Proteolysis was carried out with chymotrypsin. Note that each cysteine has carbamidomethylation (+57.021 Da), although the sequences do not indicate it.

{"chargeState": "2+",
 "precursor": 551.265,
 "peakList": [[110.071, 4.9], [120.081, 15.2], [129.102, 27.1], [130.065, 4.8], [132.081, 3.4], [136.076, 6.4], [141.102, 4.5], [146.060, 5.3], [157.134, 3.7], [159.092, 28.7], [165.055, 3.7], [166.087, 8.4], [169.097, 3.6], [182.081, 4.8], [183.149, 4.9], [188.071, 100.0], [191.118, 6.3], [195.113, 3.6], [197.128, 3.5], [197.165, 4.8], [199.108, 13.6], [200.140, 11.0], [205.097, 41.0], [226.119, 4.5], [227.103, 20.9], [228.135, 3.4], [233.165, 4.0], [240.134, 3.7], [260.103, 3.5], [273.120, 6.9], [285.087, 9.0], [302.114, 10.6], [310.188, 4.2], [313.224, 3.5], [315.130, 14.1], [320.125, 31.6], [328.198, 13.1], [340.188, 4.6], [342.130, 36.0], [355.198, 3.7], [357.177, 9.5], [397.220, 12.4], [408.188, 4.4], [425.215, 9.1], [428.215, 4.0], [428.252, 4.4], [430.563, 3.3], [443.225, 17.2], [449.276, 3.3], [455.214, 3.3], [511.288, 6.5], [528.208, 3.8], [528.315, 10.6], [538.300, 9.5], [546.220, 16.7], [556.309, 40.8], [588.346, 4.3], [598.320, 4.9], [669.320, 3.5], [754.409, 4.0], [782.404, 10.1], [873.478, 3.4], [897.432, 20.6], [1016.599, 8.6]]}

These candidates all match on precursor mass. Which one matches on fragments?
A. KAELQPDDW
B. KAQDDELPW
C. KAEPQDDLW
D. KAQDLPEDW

Answer: D
Matched ions (b and y): 5 for A, 5 for B, 4 for C and 9 for D.

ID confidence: almost certain, 99%
Peak labels: y1 (205.097) | b5 (556.309) | int(PED) (342.130) | y2 (320.125) | immonium W (159.092) | b8 (897.432) | b4 (443.225) | y4 (546.220) | int(AQD) (315.130) | b3 (328.198) | b2 (200.140) | a5 (528.315) | y2-H2O (302.114) | b7 (782.404) | b5-H2O (538.300) | int(QDL) (357.177) | b4-H2O (425.215) | int(LPE) (340.188) | b3-H2O (310.188) | int(AQDL) (428.215) | a7 (754.409) | y4-H2O (528.208) | int(DLPE) (455.214)